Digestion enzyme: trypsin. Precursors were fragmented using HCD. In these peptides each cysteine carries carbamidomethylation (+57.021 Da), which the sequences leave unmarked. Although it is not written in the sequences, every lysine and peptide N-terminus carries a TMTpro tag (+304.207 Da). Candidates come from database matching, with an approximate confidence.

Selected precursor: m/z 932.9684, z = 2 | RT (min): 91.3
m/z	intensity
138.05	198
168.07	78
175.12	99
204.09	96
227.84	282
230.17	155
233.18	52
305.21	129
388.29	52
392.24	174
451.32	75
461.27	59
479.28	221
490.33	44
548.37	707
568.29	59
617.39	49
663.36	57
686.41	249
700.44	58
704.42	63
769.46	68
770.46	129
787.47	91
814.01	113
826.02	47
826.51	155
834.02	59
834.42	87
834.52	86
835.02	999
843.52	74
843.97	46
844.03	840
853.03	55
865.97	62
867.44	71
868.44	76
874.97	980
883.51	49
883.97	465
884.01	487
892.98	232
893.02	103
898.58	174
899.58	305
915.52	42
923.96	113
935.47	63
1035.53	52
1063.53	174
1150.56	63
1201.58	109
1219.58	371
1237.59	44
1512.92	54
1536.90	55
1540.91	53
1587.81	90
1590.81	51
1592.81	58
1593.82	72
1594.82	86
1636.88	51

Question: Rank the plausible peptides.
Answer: SSPSGNTQSS(ph)PK (99%)

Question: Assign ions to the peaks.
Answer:
* 305.21 = intact tag
* 392.24 = b1
* 451.32 = y1
* 461.27 = b2-18
* 479.28 = b2
* 548.37 = y2
* 617.39 = y3-98
* 663.36 = b4
* 704.42 = y4-98
* 834.42 = b6
* 883.97 = precursor-98^2+
* 923.96 = precursor-18^2+
* 935.47 = b7
* 1035.53 = a8
* 1063.53 = b8
* 1150.56 = b9
* 1219.58 = b10-98

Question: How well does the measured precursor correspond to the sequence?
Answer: The theoretical value, m/z 932.9685, yields a relative error of -0.1 ppm.

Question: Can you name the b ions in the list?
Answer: b1, b2, b4, b6, b7, b8 and b9.